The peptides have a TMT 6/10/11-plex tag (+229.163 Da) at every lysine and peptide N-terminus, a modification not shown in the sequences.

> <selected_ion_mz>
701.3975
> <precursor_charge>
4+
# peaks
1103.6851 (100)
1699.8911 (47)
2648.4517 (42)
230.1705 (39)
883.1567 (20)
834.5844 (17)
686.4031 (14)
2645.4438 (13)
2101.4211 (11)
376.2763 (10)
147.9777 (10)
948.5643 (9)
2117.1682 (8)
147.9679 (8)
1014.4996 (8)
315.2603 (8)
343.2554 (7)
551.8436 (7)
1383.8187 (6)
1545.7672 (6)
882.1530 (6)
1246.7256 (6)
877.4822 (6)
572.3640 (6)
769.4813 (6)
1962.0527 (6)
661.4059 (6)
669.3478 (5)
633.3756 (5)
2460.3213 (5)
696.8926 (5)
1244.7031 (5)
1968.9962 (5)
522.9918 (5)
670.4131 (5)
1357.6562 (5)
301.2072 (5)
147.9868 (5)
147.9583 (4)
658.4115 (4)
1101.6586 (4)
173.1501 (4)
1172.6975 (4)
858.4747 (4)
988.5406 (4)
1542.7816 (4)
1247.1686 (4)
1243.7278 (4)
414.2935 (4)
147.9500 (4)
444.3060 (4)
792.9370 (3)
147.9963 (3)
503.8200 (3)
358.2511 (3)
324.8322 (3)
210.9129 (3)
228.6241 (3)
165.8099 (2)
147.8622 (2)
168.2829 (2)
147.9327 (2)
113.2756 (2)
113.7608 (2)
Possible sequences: {"ITQNPGEEKEDPGDKTK": "99%"}
Formula: C110[13C]16H208N26[15N]4O40 | Theoretical neutral mass: 2801.5582 Da | Precursor error: +1.0 ppm | Precursor neutral mass: 2801.561 Da | Order not fixed by the main ion series: P5-E10, G13-D14, K15-T16
Annotation: 230.1705 (whole tag), 315.2603 (a1), 343.2554 (b1), 376.2763 (y1), 444.3060 (b2), 503.8200 (y5^2), 572.3640 (b3), 658.4115 (a4), 686.4031 (b4), 696.8926 (prec-H2O^4), 792.9370 (b10^2), 834.5844 (y3), 1103.6851 (y6), 1699.8911 (b11), 1968.9962 (b14), 2117.1682 (y13), 2460.3213 (y16)

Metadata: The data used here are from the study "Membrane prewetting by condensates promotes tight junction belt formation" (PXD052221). The sample analysed here came from Canis lupus familiaris. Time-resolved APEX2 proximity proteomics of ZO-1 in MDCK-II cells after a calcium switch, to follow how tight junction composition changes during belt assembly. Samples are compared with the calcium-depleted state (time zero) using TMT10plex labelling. Recorded for this sample: strain: MDCK-II. The digest was prepared with trypsin. Source instrument: Orbitrap Fusion Lumos.